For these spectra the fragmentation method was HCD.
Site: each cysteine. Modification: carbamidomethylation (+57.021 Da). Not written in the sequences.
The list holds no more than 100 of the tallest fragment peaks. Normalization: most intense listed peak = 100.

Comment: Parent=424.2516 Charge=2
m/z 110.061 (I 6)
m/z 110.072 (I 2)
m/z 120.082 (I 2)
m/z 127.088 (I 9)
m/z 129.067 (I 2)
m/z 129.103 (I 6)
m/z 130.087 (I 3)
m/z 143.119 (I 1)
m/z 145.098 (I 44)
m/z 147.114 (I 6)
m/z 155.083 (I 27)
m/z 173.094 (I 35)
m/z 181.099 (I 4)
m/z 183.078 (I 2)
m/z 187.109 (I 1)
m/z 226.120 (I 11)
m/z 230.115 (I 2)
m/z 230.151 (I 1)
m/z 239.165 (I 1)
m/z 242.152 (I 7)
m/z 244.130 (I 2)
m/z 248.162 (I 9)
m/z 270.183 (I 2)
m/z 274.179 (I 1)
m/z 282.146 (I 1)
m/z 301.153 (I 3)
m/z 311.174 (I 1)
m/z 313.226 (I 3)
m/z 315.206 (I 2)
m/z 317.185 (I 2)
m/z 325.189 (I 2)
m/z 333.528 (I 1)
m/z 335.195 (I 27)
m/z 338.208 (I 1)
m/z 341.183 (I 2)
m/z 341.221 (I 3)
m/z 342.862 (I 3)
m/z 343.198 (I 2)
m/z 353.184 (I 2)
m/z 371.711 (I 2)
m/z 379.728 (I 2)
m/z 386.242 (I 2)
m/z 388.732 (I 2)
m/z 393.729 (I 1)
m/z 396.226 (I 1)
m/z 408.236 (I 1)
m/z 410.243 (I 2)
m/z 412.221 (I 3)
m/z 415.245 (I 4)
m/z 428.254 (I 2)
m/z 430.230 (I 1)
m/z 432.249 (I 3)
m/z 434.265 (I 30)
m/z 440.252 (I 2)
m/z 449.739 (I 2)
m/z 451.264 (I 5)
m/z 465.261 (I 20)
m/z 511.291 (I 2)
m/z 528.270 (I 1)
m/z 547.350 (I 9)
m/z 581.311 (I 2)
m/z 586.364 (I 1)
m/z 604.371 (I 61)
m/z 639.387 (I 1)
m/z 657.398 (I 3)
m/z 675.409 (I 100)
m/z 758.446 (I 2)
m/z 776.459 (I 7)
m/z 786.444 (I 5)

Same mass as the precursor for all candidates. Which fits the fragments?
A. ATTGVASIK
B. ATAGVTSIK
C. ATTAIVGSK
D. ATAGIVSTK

Option D, ATAGIVSTK. A count of matched b and y ions gives 7 for A, 11 for B, 6 for C and 14 for D.

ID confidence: 99%
Ion assignments:
129.067	internal AG
129.103	y1-H2O
130.087	y1-NH3
145.098	a2
147.114	y1
155.083	b2-H2O
173.094	b2
187.109	internal VS
226.120	b3-H2O
230.115	internal TAG
230.151	y2-H2O
242.152	internal AGI
244.130	b3
248.162	y2
270.183	internal GIV
274.179	y5^2
301.153	b4
317.185	y3-H2O
335.195	y3
338.208	y7^2
341.221	internal AGIV
343.198	internal TAGI
379.728	y8-H2O^2
388.732	y8^2
396.226	b5-H2O
415.245	precursor-H2O^2
434.265	y4
547.350	y5
586.364	y6-H2O
604.371	y6
657.398	y7-H2O
675.409	y7
758.446	y8-H2O
776.459	y8